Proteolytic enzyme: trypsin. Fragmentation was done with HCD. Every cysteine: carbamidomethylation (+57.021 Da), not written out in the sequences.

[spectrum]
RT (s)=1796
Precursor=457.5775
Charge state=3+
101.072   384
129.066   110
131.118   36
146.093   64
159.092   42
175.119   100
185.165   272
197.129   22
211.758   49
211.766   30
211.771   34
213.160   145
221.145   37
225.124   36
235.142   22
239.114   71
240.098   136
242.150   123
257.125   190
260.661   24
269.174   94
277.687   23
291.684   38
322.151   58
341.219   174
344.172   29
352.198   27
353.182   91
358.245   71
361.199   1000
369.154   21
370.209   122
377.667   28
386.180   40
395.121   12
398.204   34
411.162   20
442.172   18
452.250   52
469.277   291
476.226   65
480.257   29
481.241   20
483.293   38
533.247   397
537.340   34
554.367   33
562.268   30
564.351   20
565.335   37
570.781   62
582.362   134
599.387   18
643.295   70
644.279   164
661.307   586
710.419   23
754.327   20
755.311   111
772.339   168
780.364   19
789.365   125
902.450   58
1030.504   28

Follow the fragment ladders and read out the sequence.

Precursor record: m/z 457.5775 | charge 3+ | neutral mass 1369.711 Da.

In the y series, reading runs from the C-terminus and begins at water plus a proton (19.018):
y1 175.119: +156.101 = R
y2 361.199: +186.080 = W
y3 476.226: +115.027 = D
y4 533.247: +57.021 = G
y5 661.307: +128.060 = Q
y6 789.365: +128.058 = Q
y7 902.450: +113.085 = L/I
y8 1030.504: +128.054 = Q
Last y -> MH+ (whole peptide): 340.21 = a gap of unknown composition

b series, read from the N-terminus, starting from a proton (1.007):
b2 213.160: +212.153 = a mass that would fit L/I + V
b3 341.219: +128.059 = Q
b4 469.277: +128.058 = Q
b5 582.362: +113.085 = L/I
b6 710.419: +128.057 = Q

Result: <212.153>QQLQQGDWR, incomplete where a mass is shown. L = Leu or Ile.

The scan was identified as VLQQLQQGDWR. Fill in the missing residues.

212.153 Da is VL, whose residues add up to 212.152.
Calculated mass 1369.710 Da; observed 1369.711 Da.

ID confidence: secure
Marked peaks: y2+ 361.199; y5+ 661.307; y4+ 533.247; imm. Q 101.072; b4+ 469.277; a2+ 185.165; int. QQ 257.125; b3+ 341.219; y6-NH3+ 772.339; y5-NH3+ 644.279; b2+ 213.160; b5+ 582.362; y6+ 789.365; int. LQ 242.150; int. LQQ 370.209; y1+ 175.119; y5-H2O+ 643.295; y3+ 476.226; y9-H2O++ 570.781; y5-H2O++ 322.151; y7+ 902.450; b4-NH3+ 452.250; imm. W 159.092; y6-H2O++ 386.180; int. LQQL 483.293; b5-NH3+ 565.335; a5+ 554.367; y2-NH3+ 344.172; y8+ 1030.504; b6+ 710.419; b5-H2O+ 564.351